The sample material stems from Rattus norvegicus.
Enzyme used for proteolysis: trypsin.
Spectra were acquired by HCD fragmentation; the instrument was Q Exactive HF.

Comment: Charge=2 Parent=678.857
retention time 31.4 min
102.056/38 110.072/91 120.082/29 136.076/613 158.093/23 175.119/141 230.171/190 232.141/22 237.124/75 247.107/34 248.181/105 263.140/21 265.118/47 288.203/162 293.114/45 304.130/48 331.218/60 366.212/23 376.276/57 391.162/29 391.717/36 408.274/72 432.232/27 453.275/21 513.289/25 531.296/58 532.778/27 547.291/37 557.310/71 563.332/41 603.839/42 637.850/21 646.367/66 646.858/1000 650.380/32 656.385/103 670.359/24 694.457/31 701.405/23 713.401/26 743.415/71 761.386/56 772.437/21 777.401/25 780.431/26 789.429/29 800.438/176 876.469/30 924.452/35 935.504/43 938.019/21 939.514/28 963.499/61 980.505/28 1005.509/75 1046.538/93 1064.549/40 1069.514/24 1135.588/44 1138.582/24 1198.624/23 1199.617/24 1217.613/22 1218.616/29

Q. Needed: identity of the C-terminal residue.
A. Arginine (R).

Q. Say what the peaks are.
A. y1 +R at 175.119 | y2 +I at 288.203 | y6 at 780.431 | y8 +AE at 980.505 | b5 at 777.401 | b7 +YE at 1069.514 | y1-NH3 at 158.093 | b3-CH4SO at 513.289 | b5-CH4SO at 713.401 | b6-CH4SO at 876.469 | b7-CH4SO at 1005.509 | prec-CH4SO^2 at 646.858 | imm. E at 102.056 | imm. Y at 136.076 | intact tag at 230.171

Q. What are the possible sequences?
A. [+229.1629]-M[+15.9949]AESLYEIR - 0.99